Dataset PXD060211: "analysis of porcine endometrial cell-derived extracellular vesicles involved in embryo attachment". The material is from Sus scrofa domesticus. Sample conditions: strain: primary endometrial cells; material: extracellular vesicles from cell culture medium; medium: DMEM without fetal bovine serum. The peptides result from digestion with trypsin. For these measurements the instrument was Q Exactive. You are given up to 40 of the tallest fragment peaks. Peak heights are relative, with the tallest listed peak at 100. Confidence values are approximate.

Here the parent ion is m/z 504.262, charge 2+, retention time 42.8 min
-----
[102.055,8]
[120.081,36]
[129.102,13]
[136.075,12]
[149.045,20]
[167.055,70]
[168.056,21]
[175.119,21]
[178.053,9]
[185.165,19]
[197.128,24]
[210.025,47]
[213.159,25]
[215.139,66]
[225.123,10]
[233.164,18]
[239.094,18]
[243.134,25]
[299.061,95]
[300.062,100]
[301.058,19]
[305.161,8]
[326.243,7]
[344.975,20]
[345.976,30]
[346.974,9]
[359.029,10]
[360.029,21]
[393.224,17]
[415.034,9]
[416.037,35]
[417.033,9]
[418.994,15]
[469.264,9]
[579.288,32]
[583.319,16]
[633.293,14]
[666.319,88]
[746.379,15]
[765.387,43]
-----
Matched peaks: 102.055 is a1, 120.081 is imm F, 175.119 is y1, 215.139 is a2, 225.123 is b2-H2O, 243.134 is b2, 305.161 is y2-NH3, 393.224 is y3, 579.288 is y5, 666.319 is y6, 765.387 is y7
Top candidate: ELVSGEAFR
Confidence: secure, 99%
Elemental formula: C44H70N12O15 | Cleavages seen: 5 of 8 | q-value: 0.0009 | Residues the ladder does not order: E1-L2, G5-E6, A7-F8